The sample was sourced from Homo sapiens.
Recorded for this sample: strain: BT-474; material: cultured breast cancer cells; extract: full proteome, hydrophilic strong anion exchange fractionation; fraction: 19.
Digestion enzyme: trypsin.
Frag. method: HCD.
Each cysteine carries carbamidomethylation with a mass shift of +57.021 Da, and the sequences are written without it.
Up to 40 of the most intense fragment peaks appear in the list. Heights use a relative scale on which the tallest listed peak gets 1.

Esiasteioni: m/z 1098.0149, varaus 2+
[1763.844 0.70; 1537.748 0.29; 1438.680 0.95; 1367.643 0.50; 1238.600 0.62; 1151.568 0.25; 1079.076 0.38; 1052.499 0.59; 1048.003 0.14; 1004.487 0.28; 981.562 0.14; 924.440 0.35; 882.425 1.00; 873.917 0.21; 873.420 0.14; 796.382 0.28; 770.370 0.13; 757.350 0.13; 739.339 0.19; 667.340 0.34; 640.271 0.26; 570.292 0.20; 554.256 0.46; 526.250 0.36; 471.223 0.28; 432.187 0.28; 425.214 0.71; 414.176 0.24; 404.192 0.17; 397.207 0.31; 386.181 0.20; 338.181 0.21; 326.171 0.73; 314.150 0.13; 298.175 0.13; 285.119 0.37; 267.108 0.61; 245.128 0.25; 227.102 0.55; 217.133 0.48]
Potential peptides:
* [Carbamyl]-GSPFPEVAESVQQELESYR [firm]
Mods: carbamylation on the N-terminus | Formula: C95H143N25O35 | Error: -1.2 ppm | Intensity explained: 92% | Bonds covered: 16 of 18 | Source protein: Sec1 family domain-containing protein 1 (SCFD1, Q8WVM8) | Protein's organism: Homo sapiens | Observed mass: 2194.015 Da | Residues whose order the peaks leave open: P5-E6, Y18-R19
Annotation: 217.13 int PF-CO; 227.10 int PE; 245.13 int PF; 267.11 b3-H2O; 285.12 b3; 326.17 int PEV; 338.18 y2; 397.21 int PEVA; 404.19 a4; 414.18 b4-H2O; 425.21 y3; 432.19 b4; 471.22 int PFPE; 526.25 int PEVAE; 554.26 y4; 570.29 int PFPEV; 640.27 b6-H2O; 667.34 y5; 739.34 b7-H2O; 757.35 b7; 796.38 y6; 873.42 y15-H2O^2; 873.92 y15-NH3^2; 882.43 y15^2; 924.44 y7; 1004.49 y17^2; 1048.00 y18^2; 1052.50 y8; 1151.57 y9; 1238.60 y10; 1367.64 y11; 1438.68 y12; 1537.75 y13; 1763.84 y15